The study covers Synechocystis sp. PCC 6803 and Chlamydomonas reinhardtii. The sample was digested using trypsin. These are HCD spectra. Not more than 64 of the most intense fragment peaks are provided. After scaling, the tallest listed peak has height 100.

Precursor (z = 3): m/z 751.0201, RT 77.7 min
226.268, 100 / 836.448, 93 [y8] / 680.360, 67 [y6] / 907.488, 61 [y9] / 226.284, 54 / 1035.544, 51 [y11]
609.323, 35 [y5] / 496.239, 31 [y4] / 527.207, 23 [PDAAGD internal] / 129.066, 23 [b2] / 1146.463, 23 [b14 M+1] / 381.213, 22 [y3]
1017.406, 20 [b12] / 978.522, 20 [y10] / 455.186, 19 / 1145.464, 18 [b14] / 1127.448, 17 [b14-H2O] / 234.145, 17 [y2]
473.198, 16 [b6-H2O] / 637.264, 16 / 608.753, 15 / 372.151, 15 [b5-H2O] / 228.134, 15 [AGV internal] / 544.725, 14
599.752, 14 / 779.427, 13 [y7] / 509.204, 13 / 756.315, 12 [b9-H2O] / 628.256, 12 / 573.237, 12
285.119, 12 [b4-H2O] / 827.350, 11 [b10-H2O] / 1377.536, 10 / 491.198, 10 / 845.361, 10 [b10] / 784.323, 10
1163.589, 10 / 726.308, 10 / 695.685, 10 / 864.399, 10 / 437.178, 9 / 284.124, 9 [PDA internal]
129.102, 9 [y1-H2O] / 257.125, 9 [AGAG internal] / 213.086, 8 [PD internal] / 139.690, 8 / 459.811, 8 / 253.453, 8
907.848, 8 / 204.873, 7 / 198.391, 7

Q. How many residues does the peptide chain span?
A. Length: 26 residues.

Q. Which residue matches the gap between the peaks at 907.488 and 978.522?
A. The gap equals 71.034 and corresponds to alanine (A), which has a residue mass of 71.037.

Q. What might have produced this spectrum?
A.
* AGSSSTPDAAGDAGAGAAGVAIDFSK, probability 99%

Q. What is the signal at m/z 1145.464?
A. At m/z 1145.464 the ion is b14, which denotes the first 14 residues (AGSSSTPDAAGDAG), charge 1+.